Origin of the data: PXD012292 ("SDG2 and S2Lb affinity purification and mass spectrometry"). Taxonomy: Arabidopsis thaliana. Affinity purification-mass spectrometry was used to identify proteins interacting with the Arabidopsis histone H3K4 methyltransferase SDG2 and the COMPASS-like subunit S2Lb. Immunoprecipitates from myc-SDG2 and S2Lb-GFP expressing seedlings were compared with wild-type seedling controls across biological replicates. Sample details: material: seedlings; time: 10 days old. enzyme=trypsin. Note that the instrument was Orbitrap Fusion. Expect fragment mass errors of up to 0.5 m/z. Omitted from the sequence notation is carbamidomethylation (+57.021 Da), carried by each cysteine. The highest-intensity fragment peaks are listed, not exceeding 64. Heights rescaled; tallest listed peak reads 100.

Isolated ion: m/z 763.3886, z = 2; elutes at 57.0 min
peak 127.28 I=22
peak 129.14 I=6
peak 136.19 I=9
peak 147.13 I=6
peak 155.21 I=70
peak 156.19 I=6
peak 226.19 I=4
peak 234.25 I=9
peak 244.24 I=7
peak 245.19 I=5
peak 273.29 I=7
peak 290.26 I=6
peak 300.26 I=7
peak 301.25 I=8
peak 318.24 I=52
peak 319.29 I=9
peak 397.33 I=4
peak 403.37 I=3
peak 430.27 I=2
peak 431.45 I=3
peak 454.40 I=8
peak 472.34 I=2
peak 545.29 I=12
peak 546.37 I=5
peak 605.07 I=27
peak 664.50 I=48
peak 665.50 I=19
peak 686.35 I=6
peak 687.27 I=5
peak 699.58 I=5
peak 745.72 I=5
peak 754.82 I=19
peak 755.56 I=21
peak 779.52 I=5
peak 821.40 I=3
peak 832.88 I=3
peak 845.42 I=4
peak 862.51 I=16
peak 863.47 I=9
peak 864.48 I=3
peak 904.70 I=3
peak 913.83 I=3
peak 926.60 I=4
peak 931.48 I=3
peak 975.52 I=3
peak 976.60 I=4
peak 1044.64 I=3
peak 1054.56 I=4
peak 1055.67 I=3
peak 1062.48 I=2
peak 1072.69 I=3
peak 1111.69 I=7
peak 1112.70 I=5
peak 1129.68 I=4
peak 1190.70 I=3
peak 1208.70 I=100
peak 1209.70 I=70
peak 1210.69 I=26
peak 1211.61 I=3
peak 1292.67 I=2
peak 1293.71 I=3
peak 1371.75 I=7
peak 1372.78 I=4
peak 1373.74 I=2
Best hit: [Delta:H(2)C(2)]-KYPGGAFDPLGYSK (prob. 85%) or other (prob. 15%)
PTMs: an acetaldehyde adduct on the N-terminus | Precursor mass error: +0.9 ppm | Bonds covered: 10 of 13 | Protein match: Chlorophyll a-b binding protein 6, chloroplastic (LHCA1, Q01667) | Species: Arabidopsis thaliana | Observed mass: 1524.763 Da
Ions assigned: 127.28 is a_1+, 129.14 is y_1-H2O+, 136.19 is Y immonium, 147.13 is y_1+, 155.21 is b_1+, 234.25 is y_2+, 290.26 is a_2+, 300.26 is b_2-H2O+, 301.25 is b_2-NH3+, 318.24 is b_2+, 454.40 is y_4+ or b_4-H2O+, 472.34 is b_4+, 605.07 is y_12++, 664.50 is y_6+, 665.50 is y_6+ 13C, 779.52 is y_7+, 845.42 is b_8-NH3+, 862.51 is b_8+, 863.47 is b_8+ 13C, 926.60 is y_8+, 1044.64 is a_10+, 1072.69 is b_10+, 1129.68 is b_11+, 1190.70 is y_12-H2O+, 1208.70 is y_12+, 1209.70 is y_12+ 13C, 1292.67 is b_12+, 1371.75 is y_13+, 1372.78 is y_13+ 13C